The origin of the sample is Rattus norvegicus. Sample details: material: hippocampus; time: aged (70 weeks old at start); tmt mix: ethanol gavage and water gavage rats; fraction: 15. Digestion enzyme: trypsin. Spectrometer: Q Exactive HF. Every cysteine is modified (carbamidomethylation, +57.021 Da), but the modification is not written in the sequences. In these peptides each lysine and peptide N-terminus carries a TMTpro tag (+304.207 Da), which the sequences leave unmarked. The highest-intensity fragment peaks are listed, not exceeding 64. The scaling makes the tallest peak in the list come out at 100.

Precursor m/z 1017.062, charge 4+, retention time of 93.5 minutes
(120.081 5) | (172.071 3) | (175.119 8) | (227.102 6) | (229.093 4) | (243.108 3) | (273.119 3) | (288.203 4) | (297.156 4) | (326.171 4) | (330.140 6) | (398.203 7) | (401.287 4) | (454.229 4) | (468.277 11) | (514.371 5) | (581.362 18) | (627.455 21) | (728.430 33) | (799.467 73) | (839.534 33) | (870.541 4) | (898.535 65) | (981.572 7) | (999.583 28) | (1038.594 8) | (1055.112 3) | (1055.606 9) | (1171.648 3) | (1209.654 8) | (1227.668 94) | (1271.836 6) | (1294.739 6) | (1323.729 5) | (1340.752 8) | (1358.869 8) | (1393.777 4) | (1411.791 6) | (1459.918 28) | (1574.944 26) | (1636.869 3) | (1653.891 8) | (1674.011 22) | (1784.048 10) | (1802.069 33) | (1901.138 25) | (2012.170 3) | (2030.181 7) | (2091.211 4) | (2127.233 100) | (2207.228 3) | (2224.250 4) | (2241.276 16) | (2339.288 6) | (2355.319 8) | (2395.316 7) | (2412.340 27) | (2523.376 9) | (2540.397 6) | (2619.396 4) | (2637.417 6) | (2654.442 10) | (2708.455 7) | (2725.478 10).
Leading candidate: YLFAVTGNGLANQGNNPEVQVDTSKPDILILR
Assignment confidence: very strong
Competing matches: -
Modifications: only the fixed ones
Formula: C169[13C]14H296N44[15N]4O55
Monoisotopic mass: 4064.2192 Da
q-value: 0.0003
Source protein: Glypican 4 (Gpc4, Q642B0)
Residues: 432-463
Organism: Rattus norvegicus
Observed mass: 4064.219 Da
Stretches of unproven order: G7-G9, P26-D27
Identified fragments:
imm F: 120.08
internal GN: 172.07
y1: 175.12
internal PE: 227.10
internal NN: 229.09
internal NQ: 243.11
internal TGN: 273.12
y2: 288.20
internal PEV: 326.17
internal TGNG: 330.14
y3: 401.29
internal PEVQ: 454.23
b1: 468.28
y4: 514.37
b2: 581.36
y5: 627.46
b3: 728.43
b4: 799.47
y7: 839.53
a5: 870.54
b5: 898.54
b6-H2O: 981.57
b6: 999.58
b7-H2O: 1038.59
y16-H2O^2+: 1055.11
y16-NH3^2+: 1055.61
b9-H2O: 1209.65
b9: 1227.67
y8: 1271.84
b10-NH3: 1323.73
b10: 1340.75
y9: 1358.87
b11-H2O: 1393.78
b11: 1411.79
y10: 1459.92
y11: 1574.94
b13-NH3: 1636.87
b13: 1653.89
y12: 1674.01
y13-H2O: 1784.05
y13: 1802.07
y14: 1901.14
y15-H2O: 2012.17
y15: 2030.18
y16: 2127.23
y17-NH3: 2224.25
y17: 2241.28
y18: 2355.32
y19-NH3: 2395.32
y19: 2412.34
y20-NH3: 2523.38
y20: 2540.40
y21-NH3: 2637.42
y21: 2654.44
y22-NH3: 2708.46
y22: 2725.48